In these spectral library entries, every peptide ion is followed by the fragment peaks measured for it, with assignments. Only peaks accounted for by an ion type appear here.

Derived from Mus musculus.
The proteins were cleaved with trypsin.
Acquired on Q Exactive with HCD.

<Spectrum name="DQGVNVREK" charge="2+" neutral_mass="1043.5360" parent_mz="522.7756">
<mass_to_charge>801.460 744.434 645.367 513.770 465.262 456.752 456.261 432.255 401.233 301.116 244.093 227.067 226.083 216.098 147.113 130.086 129.103 88.040 84.082</mass_to_charge>
<y>100 9 74 10 39 60 43 22 11 56 79 27 10 9 33 12 66 19 47</y>
<label>"y7" "y6" "y5" "p-18^2" "y8^2" "y8-17^2" "y8-18^2" "y3" "y7^2" "b3" "b2" "b2-17" "b2-18" "a2" "y1" "y1-17" "y1-18" "a1" "imm. K-17"</label>
</Spectrum>
Estimated confidence: 99%

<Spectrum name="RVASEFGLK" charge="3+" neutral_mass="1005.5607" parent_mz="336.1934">
<mass_to_charge>543.290 515.296 464.288 414.246 396.235 327.215 317.220 299.220 256.177 232.648 147.113 130.087 129.103 120.081 102.056 86.097 84.082 84.045 74.061 72.082</mass_to_charge>
<y>18 7 18 14 16 15 20 8 12 6 85 31 40 100 22 48 33 25 22 11</y>
<label>"b5" "a5" "y4" "b4" "b4-18" "b3" "y3" "a3" "b2" "y4^2" "y1" "y1-17" "y1-18" "imm. F" "imm. E" "imm. L/I" "imm. K-17" "imm. E-18" "y1^2" "imm. V"</label>
</Spectrum>
Estimated confidence: 99%

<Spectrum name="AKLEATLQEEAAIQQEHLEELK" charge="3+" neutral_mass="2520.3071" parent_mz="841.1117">
<mass_to_charge>1537.785 1408.756 1337.711 1266.682 1255.657 1184.628 1161.600 1153.590 1136.560 1131.571 1113.577 1105.057 1096.552 1040.535 1025.527 1008.505 1005.018 954.491 945.984 897.952 897.469 889.438 835.438 833.923 768.429 727.445 633.841 631.367 518.284 513.308 442.268 313.224 295.213 260.198 200.140</mass_to_charge>
<y>21 27 42 40 55 25 100 97 44 43 22 63 27 57 52 28 51 30 27 36 44 23 43 25 45 23 22 23 22 22 26 38 31 58 88</y>
<label>"y13" "y12" "y11" "y10" "b12" "b11" "y20^2" "y9" "y9-17" "b20^2" "b10" "y19^2" "b10-17" "y18^2" "y8" "y8-17" "y17^2" "y16^2" "b17^2" "y15^2" "y7" "y15-17^2" "p-17^3" "y14^2" "y6" "b7" "y10^2" "y5" "y4" "b5" "b4" "b3" "b3-18" "y2" "b2"</label>
</Spectrum>
Estimated confidence: 99%